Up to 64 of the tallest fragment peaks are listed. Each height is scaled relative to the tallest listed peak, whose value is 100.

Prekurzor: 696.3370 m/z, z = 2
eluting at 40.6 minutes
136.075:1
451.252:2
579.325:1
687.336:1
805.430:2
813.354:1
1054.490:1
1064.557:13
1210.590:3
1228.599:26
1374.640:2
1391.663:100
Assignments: 136.08 imm. Y; 579.33 y4+; 687.34 parent-H2O++; 805.43 y6-NH3+; 813.35 b7+; 1054.49 b9+; 1064.56 y8+; 1210.59 b10+; 1391.66 parent+
Suggested sequence: [-17.0265]-QTDNQSRLQRY
Probability: 0.90
Modified residues: cyclisation to pyroglutamate on the N-terminus | Formula: C57H90N20O21 | Theoretical neutral mass: 1390.6589 Da | Error: +0.4 ppm | Matched intensity: 80% | Source protein: Nuclear pore complex protein Nup133 (NUP133, Q8WUM0) | Location: 878-888 | Organism: Homo sapiens | Observed mass: 1390.659 Da

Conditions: Sample origin: Homo sapiens. Recorded for this sample: extract: MHC class I immunoprecipitated peptides. These are peptides measured without any protease digest. Acquisition was done on orbitrap.